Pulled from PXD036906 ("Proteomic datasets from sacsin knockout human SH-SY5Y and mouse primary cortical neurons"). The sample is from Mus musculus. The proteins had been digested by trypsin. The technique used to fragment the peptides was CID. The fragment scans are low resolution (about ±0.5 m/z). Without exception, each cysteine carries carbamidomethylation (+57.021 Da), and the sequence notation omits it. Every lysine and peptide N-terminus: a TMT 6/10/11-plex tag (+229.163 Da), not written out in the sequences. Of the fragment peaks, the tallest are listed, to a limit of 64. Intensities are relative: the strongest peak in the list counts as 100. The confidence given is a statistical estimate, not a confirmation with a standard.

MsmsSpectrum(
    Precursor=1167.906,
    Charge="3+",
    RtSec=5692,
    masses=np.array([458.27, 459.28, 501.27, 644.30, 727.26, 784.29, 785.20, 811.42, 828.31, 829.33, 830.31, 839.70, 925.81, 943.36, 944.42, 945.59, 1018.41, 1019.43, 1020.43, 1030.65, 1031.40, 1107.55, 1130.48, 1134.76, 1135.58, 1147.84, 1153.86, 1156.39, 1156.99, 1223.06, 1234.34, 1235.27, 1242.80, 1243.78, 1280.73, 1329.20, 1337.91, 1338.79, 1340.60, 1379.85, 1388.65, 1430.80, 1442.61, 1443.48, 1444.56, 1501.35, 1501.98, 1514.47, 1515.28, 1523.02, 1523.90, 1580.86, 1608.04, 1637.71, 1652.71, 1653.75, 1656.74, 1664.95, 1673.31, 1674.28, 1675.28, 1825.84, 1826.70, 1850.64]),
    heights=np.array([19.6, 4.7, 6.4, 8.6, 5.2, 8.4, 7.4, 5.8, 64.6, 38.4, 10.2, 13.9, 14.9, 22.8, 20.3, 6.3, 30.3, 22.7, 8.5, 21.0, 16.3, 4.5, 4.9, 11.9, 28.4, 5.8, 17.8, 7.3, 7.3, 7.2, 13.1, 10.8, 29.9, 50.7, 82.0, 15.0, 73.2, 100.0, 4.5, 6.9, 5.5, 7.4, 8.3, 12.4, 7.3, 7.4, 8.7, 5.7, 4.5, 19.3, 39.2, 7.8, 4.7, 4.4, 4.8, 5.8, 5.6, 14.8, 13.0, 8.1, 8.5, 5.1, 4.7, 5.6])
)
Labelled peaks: y4 = 501.27; y7 = 828.31; y8 = 943.36; y13 = 1442.61; y15 = 1652.71; y21 2+ = 1134.76; y23 2+ = 1242.80; y29 2+ = 1523.02; b2 = 458.27; b4 = 644.30; b8 = 1018.41; b10 = 1234.34; b14 2+ = 839.70; b16 2+ = 925.81; b18 2+ = 1030.65; b24 2+ = 1337.91; b27 2+ = 1501.35; y7-NH3 = 811.42; b2 iso1 = 459.28; y7 iso1 = 829.33; b8 iso1 = 1019.43; b10 iso1 = 1235.27; y15 iso1 = 1653.75
Possible peptides:
* LDGETASDSESRAETAPLPTSVDDTPEVLNR [0.90]
PTMs: only the fixed ones
Bond coverage: 10 of 30
Protein: Phosphatidate cytidylyltransferase 2 (Cds2, Q99L43)
Position in protein: 26-56
Protein's organism: Mus musculus
Residues whose order the peaks leave open: L1-D2, G3-E4, T5-D8, S9-E10, S11-E14, T15-A16, P17-L18, P19-D23, T25-E27, V28-R31